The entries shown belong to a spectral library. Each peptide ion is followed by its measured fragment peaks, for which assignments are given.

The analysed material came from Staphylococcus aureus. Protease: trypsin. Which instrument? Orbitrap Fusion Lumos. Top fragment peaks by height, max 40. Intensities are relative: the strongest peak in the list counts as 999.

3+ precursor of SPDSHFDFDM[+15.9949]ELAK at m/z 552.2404
110.071,107 "Imm-H"
113.064,58
120.080,250 "Imm-F"
127.137,50
129.102,82 "y1-H2O"
147.113,196 "y1"
157.097,294 "a2"
159.113,138
185.092,166 "b2"
218.150,130 "y2"
267.492,96
322.004,85
322.116,88 "internal DSH-H2O"
340.126,162 "internal DSH"
350.140,283
437.178,141 "internal PDSH"
487.189,116 "internal DSHF"
500.273,108
502.568,154
509.960,95
523.899,32
527.395,99
624.991,119
635.288,125
646.296,125 "y11-CH4SO++"
677.370,140
678.299,145 "y11++"
704.316,149
722.342,187 "y6"
784.338,157 "y13++"
797.349,129
918.507,143
920.441,165 "y8-CH4SO"
984.426,351 "y8"
1470.618,539 "y12"
1567.671,999 "y13"
1596.889,174
ID confidence: 99%